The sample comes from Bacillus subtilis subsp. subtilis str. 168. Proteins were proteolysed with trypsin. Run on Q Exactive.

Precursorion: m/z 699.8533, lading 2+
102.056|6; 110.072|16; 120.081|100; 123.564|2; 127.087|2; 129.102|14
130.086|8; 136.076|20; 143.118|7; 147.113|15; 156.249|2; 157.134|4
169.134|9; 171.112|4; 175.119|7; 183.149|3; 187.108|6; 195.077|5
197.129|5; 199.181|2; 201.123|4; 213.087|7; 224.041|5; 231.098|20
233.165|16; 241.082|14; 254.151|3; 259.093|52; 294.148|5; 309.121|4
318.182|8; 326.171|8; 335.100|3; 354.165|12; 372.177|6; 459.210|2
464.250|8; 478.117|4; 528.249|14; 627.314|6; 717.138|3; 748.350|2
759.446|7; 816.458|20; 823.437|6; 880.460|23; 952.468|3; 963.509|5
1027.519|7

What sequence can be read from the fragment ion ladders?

The precursor m/z of 699.8533 at charge 2+ translates to a neutral mass of 1397.692 Da.

y series, read from the C-terminus, starting from water plus a proton (19.018):
y1 147.113: +128.095 = K
y2 294.148: +147.035 = M(+15.99)
y4 528.249: +234.101 = perhaps A + Y, or F + S, or H + P (order unknown)
y5 627.314: +99.065 = V
y7 823.437: +196.123 = perhaps P + V (order unknown)
y8 880.460: +57.023 = G
y9 1027.519: +147.059 = F
From the final y ion to the full peptide (MH+): 371.18 = a gap, left open

b ladder (N-terminus first), start = proton (1.007):
b2 259.093: +258.086 = maybe E + E
b3 372.177: +113.084 = L/I

So far the sequence reads (258.086 Da)LFG(196.123 Da)V(234.101 Da)M(ox)K, with masses in place of the unread parts. I and L are not distinguished.

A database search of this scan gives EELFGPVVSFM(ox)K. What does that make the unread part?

258.086 = EE (calculated 258.085)
196.123 = PV (calculated 196.121)
234.101 = SF (calculated 234.100)
Peptide mass: 1397.690 Da (calculated).

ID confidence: almost certain, 99%
Fragment assignments: a1 at 102.056, immonium F at 120.081, y1-H2O at 129.102, y1-NH3 at 130.086, y1 at 147.113, int PV-CO at 169.134, int VS at 187.108, int PV at 197.129, a2 at 231.098, b2-H2O at 241.082, int GPV at 254.151, b2 at 259.093, y2 at 294.148, int LFG at 318.182, b3-H2O at 354.165, b3 at 372.177, y4-CH4SO at 464.250, y4 at 528.249, y5 at 627.314, y8-CH4SO at 816.458, y7 at 823.437, y8 at 880.460, y9 at 1027.519